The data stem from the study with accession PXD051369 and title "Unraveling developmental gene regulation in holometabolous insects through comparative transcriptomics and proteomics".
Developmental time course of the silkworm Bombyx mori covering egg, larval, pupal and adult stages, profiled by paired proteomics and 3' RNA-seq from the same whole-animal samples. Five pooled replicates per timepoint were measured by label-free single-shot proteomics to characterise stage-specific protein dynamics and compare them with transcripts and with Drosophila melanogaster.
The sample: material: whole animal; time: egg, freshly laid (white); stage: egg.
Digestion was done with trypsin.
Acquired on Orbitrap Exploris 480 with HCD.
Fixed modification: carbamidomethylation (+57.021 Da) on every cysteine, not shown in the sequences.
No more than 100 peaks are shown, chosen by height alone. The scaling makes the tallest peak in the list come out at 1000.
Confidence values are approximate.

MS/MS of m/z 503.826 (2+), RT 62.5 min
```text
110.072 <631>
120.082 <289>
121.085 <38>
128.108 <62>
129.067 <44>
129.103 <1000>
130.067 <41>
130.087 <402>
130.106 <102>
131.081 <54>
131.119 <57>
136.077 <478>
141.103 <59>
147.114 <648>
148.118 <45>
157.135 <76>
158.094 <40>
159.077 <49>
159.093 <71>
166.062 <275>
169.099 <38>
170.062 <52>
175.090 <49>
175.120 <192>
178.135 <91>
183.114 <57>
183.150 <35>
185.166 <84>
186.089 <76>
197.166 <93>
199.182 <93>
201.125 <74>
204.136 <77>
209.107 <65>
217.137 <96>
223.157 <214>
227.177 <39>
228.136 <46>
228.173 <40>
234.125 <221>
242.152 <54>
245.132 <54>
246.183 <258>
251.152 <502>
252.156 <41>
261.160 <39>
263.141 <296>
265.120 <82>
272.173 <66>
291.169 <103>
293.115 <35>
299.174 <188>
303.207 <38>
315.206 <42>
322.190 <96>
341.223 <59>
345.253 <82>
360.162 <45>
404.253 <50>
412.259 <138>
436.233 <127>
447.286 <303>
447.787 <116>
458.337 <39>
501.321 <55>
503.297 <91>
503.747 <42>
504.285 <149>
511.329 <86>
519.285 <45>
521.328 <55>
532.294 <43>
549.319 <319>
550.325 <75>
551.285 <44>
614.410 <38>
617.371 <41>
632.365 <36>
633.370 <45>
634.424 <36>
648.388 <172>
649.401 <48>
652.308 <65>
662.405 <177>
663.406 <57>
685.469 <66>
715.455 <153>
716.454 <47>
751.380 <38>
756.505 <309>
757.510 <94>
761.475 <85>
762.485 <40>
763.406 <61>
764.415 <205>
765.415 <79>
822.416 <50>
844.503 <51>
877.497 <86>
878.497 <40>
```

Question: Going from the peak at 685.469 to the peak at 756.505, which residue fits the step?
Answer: Gap: 71.036 | Match: alanine (A) | Residue mass: 71.037

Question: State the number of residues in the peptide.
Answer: It contains 9 residues.

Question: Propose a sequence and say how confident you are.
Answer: LHANLLVVK
Estimated confidence: 0.99
Other candidates: none found

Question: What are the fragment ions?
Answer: y_1 147.114; y_2 246.183; y_3 345.253; y_4 458.337; y_6 685.469; y_7 756.505; y_8(2+) 447.286; b_2 251.152; b_3 322.190; b_4 436.233; b_5 549.319; b_6 662.405; b_7 761.475; y_1-H2O 129.103; y_1-NH3 130.087; y_2-H2O 228.173; b_5-NH3 532.294; a_2 223.157; a_5 521.328; int ANL 299.174; int NLL 341.223; int ANLL 412.259; Imm-H 110.072; y_1-H2O+i 130.106; y_1+i 148.118; b_2+i 252.156; y_8(2+)+i 447.787; b_5+i 550.325; b_6+i 663.406; y_7+i 757.510; b_7+i 762.485
Likely interfering peptide: KIMIDLSGK, 2+, precursor 502.80. Ions: y_2 204.136; y_3 291.169; y_4 404.253; y_5 519.285; y_6 632.365; y_7 763.406